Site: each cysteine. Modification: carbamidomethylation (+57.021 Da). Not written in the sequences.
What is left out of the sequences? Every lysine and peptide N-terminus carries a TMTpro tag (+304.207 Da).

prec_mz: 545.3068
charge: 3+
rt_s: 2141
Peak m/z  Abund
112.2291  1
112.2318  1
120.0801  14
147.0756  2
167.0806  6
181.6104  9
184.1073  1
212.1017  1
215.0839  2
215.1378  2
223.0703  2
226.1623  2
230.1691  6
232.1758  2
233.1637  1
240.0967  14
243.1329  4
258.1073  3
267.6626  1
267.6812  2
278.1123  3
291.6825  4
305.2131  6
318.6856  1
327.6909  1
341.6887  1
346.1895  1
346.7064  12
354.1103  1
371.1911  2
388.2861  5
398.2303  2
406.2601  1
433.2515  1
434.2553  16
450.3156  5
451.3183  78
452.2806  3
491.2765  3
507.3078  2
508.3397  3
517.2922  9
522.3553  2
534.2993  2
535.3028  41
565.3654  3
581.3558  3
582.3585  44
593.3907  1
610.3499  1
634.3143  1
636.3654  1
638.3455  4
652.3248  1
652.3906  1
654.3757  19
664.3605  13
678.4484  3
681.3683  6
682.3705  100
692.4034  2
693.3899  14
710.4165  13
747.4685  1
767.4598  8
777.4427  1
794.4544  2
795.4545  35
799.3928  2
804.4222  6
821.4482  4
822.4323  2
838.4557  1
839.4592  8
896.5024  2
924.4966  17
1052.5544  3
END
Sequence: ETFIEQMK
Reliability: high, 99%
Calculated monoisotopic mass: 1632.9042 Da | Protein: Serine/threonine-protein kinase WNK2 (WNK2, Q9Y3S1)
Marked peaks: 682.3705 b3, 451.3183 y1, 582.3585 y2, 535.3028 b2, 795.4545 b4, 654.3757 a3, 924.4966 b5, 434.2553 b1, 120.0801 F immonium, 693.3899 y3-NH3, 240.0967 EQ-H2O internal, 710.4165 y3, 664.3605 b3-H2O, 517.2922 b2-H2O, 767.4598 a4, 839.4592 y4, 305.2131 tag ion, 821.4482 y4-H2O, 243.1329 IE internal, 291.6825 y2++, 258.1073 EQ internal, 1052.5544 b6, 822.4323 y4-NH3, 692.4034 y3-H2O, 507.3078 a2, 215.1378 IE-CO internal, 371.1911 IEQ internal, 896.5024 a5, 226.1623 y1++, 406.2601 a1, 777.4427 b4-H2O

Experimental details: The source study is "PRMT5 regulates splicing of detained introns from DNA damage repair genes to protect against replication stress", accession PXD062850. This sample is of Homo sapiens origin. Recorded for this sample: material: Merkel cell carcinoma cells. Cleavage enzyme: trypsin. MS instrument: Orbitrap Eclipse | fragmentation: HCD.